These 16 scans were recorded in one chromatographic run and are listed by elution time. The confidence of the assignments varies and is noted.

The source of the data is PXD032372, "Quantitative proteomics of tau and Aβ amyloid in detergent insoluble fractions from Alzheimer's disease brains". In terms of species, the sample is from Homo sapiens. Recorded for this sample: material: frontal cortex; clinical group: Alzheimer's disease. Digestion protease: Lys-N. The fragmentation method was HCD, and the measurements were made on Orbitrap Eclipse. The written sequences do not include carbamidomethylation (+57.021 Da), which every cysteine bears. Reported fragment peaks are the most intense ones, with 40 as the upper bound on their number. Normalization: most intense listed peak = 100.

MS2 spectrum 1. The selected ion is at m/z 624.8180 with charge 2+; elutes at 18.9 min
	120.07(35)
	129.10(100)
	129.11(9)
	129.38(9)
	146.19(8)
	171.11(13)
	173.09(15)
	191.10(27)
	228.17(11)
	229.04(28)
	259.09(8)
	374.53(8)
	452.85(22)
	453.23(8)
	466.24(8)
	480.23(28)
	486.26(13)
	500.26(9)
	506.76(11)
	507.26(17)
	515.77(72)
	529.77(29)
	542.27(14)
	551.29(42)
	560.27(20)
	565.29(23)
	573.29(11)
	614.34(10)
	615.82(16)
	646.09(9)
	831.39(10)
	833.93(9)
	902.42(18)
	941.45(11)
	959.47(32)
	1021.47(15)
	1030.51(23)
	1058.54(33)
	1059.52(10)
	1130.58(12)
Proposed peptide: KVEEKSEEVAT
Assignment confidence: very strong
Lower-ranked matches: none in contention
Elemental formula: C52H89N13O22
Peak assignments: [(120.07, "y1"), (173.09, "y2-H2O"), (191.10, "y2"), (228.17, "b2"), (480.23, "b8²⁺"), (486.26, "b4"), (529.77, "b9²⁺"), (565.29, "b10²⁺"), (614.34, "b5"), (615.82, "parent-H2O²⁺"), (941.45, "b8-H2O"), (959.47, "b8"), (1021.47, "y9"), (1058.54, "b9")]

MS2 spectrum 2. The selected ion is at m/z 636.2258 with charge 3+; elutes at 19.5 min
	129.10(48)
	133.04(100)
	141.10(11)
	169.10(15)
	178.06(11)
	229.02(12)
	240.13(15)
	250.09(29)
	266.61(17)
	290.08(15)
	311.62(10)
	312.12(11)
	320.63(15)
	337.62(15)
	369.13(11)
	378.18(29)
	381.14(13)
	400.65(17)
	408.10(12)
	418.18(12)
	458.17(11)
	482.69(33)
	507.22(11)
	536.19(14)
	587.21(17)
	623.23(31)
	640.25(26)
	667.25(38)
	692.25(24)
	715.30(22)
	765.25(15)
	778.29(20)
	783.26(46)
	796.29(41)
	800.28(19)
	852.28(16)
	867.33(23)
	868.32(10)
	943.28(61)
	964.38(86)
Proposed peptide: KSCCSCCPAECEKCA
Assignment confidence: very strong
Lower-ranked matches: none in contention
Elemental formula: C69H115N23O28S6
Peak assignments: [(133.04, "C(cam) immonium"), (141.10, "int PA-CO"), (169.10, "int PA"), (250.09, "y2"), (290.08, "int EC"), (312.12, "b5²⁺"), (378.18, "y3"), (408.10, "int SCC"), (418.18, "int CEK"), (458.17, "int CPAE"), (482.69, "y8²⁺"), (507.22, "y4"), (536.19, "b4"), (587.21, "int PAECE"), (623.23, "b5"), (667.25, "y5"), (715.30, "int PAECEK"), (765.25, "b12²⁺"), (778.29, "y6-H2O"), (783.26, "b6"), (796.29, "y6"), (867.33, "y7"), (943.28, "b7"), (964.38, "y8")]

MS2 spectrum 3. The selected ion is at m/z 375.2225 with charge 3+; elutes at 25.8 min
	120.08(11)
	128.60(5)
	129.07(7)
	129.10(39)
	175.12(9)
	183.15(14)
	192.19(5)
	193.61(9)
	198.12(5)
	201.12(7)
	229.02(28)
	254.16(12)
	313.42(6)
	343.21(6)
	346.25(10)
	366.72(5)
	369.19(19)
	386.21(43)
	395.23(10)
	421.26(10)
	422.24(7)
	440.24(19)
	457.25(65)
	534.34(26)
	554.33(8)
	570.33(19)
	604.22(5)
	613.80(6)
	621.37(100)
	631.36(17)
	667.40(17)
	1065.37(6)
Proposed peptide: KSLQPLAPRN
Assignment confidence: strong
Lower-ranked matches: none in contention
Elemental formula: C49H86N16O14
Peak assignments: [(193.61, "y3²⁺"), (198.12, "b2-H2O"), (369.19, "y3-NH3"), (386.21, "y3"), (457.25, "y4"), (554.33, "b5"), (570.33, "y5"), (667.40, "y6")]

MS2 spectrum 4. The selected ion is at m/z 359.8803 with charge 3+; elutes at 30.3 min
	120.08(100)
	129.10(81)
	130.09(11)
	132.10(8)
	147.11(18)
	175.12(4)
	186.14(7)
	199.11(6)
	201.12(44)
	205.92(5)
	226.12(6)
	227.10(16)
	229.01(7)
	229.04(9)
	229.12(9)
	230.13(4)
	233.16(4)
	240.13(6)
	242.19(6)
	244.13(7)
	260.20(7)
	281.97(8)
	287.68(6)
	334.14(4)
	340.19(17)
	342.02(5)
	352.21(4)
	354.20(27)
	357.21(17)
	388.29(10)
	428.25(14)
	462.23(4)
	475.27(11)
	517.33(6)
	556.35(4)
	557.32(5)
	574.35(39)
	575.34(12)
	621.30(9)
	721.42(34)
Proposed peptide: KDLFGEKIK
Assignment confidence: very strong
Lower-ranked matches: none in contention
Elemental formula: C50H84N12O14
Peak assignments: [(120.08, "F immonium"), (129.10, "y1-H2O"), (130.09, "y1-NH3"), (147.11, "y1"), (186.14, "y3-NH3²⁺"), (201.12, "int DL-CO"), (226.12, "b2-H2O"), (227.10, "b2-NH3"), (229.12, "int DL"), (242.19, "y2-H2O"), (244.13, "b2"), (260.20, "y2"), (287.68, "y5²⁺"), (334.14, "int FGE"), (340.19, "b3-NH3"), (352.21, "y6-H2O²⁺"), (354.20, "parent-NH3³⁺"), (357.21, "b3"), (388.29, "y3"), (428.25, "int GEKI"), (462.23, "int FGEK"), (475.27, "y8²⁺"), (517.33, "y4"), (556.35, "y5-H2O"), (574.35, "y5"), (721.42, "y6")]

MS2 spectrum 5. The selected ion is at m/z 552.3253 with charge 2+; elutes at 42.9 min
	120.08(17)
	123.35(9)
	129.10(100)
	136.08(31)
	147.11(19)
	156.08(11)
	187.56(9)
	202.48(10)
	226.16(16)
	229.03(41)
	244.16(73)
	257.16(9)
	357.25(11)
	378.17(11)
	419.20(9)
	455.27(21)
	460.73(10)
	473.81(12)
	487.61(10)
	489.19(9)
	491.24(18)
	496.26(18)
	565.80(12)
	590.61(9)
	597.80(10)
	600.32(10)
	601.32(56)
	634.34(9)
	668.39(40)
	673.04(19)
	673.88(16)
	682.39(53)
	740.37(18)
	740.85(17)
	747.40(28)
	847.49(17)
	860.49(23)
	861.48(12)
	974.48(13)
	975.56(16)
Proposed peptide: KQDVYLLPK
Assignment confidence: very strong
Lower-ranked matches: none in contention
Elemental formula: C52H86N12O14
Peak assignments: [(129.10, "y1-H2O"), (136.08, "Y immonium"), (147.11, "y1"), (226.16, "y2-H2O"), (244.16, "y2"), (257.16, "b2"), (357.25, "y3"), (378.17, "int DVY"), (747.40, "b6"), (847.49, "y7"), (860.49, "b7"), (975.56, "y8")]

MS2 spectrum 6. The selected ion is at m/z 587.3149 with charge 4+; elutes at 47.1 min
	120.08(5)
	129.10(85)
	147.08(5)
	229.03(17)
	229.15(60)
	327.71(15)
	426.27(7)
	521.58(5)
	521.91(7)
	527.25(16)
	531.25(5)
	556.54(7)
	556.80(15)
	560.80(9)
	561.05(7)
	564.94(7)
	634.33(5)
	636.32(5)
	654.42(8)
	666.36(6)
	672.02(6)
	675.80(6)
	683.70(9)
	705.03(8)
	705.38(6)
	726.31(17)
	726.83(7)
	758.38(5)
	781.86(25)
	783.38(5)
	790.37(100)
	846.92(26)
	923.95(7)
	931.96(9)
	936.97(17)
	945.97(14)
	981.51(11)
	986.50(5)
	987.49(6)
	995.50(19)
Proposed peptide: KTFDSSRQRAEGTDIPTVKPL
Assignment confidence: strong
Lower-ranked matches: none in contention
Elemental formula: C101H168N30O34
Peak assignments: [(120.08, "F immonium"), (229.15, "y2"), (327.71, "y6²⁺"), (426.27, "int PTVK"), (527.25, "b14³⁺"), (564.94, "b15³⁺"), (654.42, "y6"), (781.86, "b14-NH3²⁺"), (790.37, "b14²⁺"), (846.92, "b15²⁺"), (936.97, "b17-H2O²⁺"), (945.97, "b17²⁺"), (986.50, "b18-H2O²⁺"), (995.50, "b18²⁺")]

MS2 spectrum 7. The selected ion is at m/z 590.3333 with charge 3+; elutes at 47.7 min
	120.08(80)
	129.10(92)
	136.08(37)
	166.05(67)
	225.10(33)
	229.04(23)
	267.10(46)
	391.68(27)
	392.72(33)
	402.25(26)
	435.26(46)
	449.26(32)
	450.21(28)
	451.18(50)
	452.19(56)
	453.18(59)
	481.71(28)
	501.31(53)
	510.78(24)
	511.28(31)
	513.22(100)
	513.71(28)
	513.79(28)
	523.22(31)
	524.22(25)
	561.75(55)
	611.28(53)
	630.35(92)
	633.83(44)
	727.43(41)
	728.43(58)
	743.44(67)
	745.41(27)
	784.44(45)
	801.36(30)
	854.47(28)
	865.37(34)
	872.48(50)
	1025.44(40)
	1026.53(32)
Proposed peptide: KIRQEEIEIEVVQR
Assignment confidence: strong
Lower-ranked matches: none in contention
Elemental formula: C76H133N23O25
Peak assignments: [(392.72, "b6²⁺"), (402.25, "y3"), (449.26, "b7²⁺"), (501.31, "y4"), (630.35, "y5"), (743.44, "y6"), (854.47, "y7-H2O"), (872.48, "y7")]

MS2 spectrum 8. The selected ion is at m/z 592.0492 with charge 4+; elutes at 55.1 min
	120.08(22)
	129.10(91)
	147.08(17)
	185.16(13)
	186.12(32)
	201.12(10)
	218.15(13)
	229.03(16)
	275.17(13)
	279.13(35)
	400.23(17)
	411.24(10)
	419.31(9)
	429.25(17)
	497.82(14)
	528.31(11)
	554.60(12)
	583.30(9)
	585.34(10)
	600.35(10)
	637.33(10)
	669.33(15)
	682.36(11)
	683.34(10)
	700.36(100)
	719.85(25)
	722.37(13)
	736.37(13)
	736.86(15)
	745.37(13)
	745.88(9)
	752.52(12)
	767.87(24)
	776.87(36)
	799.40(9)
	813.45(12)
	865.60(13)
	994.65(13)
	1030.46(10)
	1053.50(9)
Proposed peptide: KQATVGDINTERPGM(ox)LDFTGKA
Assignment confidence: strong
Lower-ranked matches: none in contention
Elemental formula: C100H165N29O35S
Peak assignments: [(120.08, "b2-H2O²⁺"), (186.12, "int GK"), (201.12, "y2-NH3"), (218.15, "y2"), (275.17, "y3"), (411.24, "b4-H2O"), (429.25, "b4"), (528.31, "b5"), (585.34, "b6"), (637.33, "y12-CH4SO²⁺"), (669.33, "y12²⁺"), (682.36, "b7-H2O"), (683.34, "b7-NH3"), (700.36, "b7"), (719.85, "y13²⁺"), (767.87, "y14-H2O²⁺"), (776.87, "y14²⁺"), (799.40, "b15-NH3²⁺"), (813.45, "b8")]

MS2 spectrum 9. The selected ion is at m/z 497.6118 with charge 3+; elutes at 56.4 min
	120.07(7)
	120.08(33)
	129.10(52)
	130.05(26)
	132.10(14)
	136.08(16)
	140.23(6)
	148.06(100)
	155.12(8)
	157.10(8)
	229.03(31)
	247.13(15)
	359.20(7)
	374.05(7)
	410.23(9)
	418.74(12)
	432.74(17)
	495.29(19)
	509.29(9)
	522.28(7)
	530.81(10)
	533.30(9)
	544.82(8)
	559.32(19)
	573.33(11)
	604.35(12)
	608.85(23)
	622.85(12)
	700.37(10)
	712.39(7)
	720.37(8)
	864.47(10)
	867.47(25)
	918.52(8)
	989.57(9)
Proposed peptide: KGFSIAKEGVVGAVE
Assignment confidence: strong
Lower-ranked matches: none in contention
Elemental formula: C67H111N17O21
Peak assignments: [(120.08, "F immonium"), (129.10, "int GV-CO"), (130.05, "y1-H2O"), (148.06, "y1"), (157.10, "int GV"), (247.13, "y2"), (509.29, "b10²⁺"), (533.30, "b5"), (573.33, "y6"), (604.35, "b6"), (622.85, "b13²⁺"), (918.52, "b9")]

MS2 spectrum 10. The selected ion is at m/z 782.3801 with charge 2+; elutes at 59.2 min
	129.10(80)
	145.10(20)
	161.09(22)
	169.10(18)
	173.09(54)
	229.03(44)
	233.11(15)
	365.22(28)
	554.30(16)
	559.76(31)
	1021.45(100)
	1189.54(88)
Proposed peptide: KMSESLETDPAITAA
Assignment confidence: strong
Lower-ranked matches: none in contention
Elemental formula: C65H110N16O26S
Peak assignments: [(145.10, "int TA-CO"), (161.09, "y2"), (169.10, "int PA"), (173.09, "int TA"), (559.76, "b10²⁺"), (1021.45, "b9"), (1189.54, "b11")]

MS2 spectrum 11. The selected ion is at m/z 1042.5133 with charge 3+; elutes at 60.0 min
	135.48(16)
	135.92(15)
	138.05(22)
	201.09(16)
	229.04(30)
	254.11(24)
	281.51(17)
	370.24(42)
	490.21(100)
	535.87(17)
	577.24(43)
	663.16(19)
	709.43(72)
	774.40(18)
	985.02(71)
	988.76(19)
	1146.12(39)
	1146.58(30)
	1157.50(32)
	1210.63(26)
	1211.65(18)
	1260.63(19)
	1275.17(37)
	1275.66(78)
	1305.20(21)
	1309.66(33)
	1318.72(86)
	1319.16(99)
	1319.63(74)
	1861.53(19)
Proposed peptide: KQLPLEPESPSGQVGPRPAPPQEESPSSEA
Assignment confidence: strong
Lower-ranked matches: none in contention
Elemental formula: C134H213N37O49
Peak assignments: [(201.09, "y2-H2O"), (370.24, "b3"), (490.21, "y5"), (577.24, "y6"), (709.43, "b6"), (774.40, "b15²⁺"), (985.02, "b19²⁺"), (1146.12, "b22²⁺"), (1157.50, "y11"), (1210.63, "b23²⁺"), (1275.17, "b24²⁺"), (1309.66, "b25-H2O²⁺")]

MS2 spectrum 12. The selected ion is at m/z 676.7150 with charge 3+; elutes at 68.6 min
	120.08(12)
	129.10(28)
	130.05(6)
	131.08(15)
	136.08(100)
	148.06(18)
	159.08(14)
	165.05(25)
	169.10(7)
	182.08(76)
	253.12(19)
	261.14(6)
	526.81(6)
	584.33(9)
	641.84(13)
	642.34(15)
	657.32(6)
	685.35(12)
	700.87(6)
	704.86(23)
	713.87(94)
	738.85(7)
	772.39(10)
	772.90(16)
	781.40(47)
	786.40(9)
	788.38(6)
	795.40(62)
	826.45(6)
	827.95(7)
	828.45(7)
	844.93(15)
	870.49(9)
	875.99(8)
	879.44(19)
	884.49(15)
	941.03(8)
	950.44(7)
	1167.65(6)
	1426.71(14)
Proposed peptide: KIKGEELSEANVRLSLLE
Assignment confidence: weak
Lower-ranked matches: none in contention
Peak assignments: [(130.05, "y1-H2O"), (148.06, "y1"), (261.14, "y2"), (827.95, "b15²⁺"), (828.45, "b15²⁺ 13C"), (875.99, "b16-NH3²⁺"), (884.49, "b16²⁺"), (941.03, "b17²⁺")]

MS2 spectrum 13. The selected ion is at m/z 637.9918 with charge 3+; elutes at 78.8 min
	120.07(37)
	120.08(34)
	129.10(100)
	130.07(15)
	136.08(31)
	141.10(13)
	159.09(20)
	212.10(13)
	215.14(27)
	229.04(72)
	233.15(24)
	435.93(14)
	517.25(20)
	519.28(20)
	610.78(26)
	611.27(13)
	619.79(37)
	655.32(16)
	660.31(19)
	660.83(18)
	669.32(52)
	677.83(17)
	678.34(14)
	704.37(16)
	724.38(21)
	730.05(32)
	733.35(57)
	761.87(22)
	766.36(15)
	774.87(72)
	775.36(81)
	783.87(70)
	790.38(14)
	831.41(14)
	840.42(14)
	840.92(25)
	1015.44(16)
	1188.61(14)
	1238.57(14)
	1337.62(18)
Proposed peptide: KTDDYGRDLSSVQTLLT
Assignment confidence: strong
Lower-ranked matches: none in contention
Elemental formula: C81H134N22O31
Peak assignments: [(120.07, "y1"), (136.08, "Y immonium"), (215.14, "y2-H2O"), (233.15, "y2"), (610.78, "b11-H2O²⁺"), (611.27, "b11-NH3²⁺"), (619.79, "b11²⁺"), (660.31, "b12-H2O²⁺"), (669.32, "b12²⁺"), (733.35, "b13²⁺"), (774.87, "b14-H2O²⁺"), (775.36, "b14-NH3²⁺"), (783.87, "b14²⁺"), (831.41, "b15-H2O²⁺"), (840.42, "b15²⁺"), (840.92, "b15²⁺ 13C"), (1238.57, "b11"), (1337.62, "b12")]

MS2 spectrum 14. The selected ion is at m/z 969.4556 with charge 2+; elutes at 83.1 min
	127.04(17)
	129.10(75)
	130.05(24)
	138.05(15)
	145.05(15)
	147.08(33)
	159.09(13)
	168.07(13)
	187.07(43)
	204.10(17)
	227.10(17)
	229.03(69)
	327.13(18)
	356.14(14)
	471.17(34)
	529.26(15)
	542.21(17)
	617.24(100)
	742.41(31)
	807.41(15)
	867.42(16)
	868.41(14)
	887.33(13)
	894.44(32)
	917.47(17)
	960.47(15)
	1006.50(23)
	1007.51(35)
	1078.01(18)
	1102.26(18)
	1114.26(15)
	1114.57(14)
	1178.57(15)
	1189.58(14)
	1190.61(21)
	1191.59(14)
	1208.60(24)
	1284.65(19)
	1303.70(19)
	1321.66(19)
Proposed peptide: KECSIYLIGGSIPEEDAG
Assignment confidence: strong
Lower-ranked matches: none in contention
Elemental formula: C83H132N20O31S
Peak assignments: [(147.08, "y2"), (356.14, "int PEE"), (471.17, "int PEED"), (542.21, "int PEEDA"), (617.24, "y6"), (894.44, "b7"), (960.47, "parent-H2O²⁺"), (1007.51, "b8"), (1190.61, "b11-H2O"), (1191.59, "b11-NH3"), (1208.60, "b11"), (1321.66, "b12")]

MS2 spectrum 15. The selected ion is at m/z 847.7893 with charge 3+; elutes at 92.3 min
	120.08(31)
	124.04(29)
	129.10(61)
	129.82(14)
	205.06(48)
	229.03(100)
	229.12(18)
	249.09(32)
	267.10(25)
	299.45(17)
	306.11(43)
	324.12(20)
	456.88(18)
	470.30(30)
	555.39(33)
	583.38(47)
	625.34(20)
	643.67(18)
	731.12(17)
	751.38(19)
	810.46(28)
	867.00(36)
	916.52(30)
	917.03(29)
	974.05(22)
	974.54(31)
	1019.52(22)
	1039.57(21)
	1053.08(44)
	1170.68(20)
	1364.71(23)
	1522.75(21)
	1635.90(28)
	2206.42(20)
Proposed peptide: KIDIIPNPQERTLTLVDTGIGM(ox)T
Assignment confidence: strong
Lower-ranked matches: none in contention
Elemental formula: C110H189N29O37S
Peak assignments: [(249.09, "y2-H2O"), (267.10, "y2"), (306.11, "y3-H2O"), (324.12, "y3"), (470.30, "b4"), (555.39, "a5"), (583.38, "b5"), (810.46, "b14²⁺"), (867.00, "b15²⁺"), (916.52, "b16²⁺"), (974.05, "b17²⁺"), (1053.08, "b19²⁺"), (1522.75, "y14")]

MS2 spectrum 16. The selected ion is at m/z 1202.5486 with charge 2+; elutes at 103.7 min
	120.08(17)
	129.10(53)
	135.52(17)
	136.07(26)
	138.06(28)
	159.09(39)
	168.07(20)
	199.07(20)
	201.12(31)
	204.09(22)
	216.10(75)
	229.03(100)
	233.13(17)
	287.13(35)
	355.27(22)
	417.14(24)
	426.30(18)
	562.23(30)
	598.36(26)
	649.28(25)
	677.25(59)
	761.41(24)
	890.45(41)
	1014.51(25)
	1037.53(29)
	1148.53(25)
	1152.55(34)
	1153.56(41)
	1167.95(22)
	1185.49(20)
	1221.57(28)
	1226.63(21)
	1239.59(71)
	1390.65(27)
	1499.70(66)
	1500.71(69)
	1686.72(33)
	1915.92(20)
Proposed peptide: KILAGDYEFDSPYWDDISQAA
Assignment confidence: strong
Lower-ranked matches: none in contention
Elemental formula: C110H154N24O37
Peak assignments: [(120.08, "F immonium"), (136.07, "Y immonium"), (159.09, "W immonium"), (287.13, "int SQA"), (355.27, "b3"), (417.14, "int WDD"), (426.30, "b4"), (562.23, "int PYWD"), (677.25, "int PYWDD"), (761.41, "b7"), (890.45, "b8"), (1037.53, "b9"), (1152.55, "b10"), (1153.56, "b10 13C"), (1221.57, "b11-H2O"), (1239.59, "b11"), (1499.70, "b13"), (1500.71, "b13 13C")]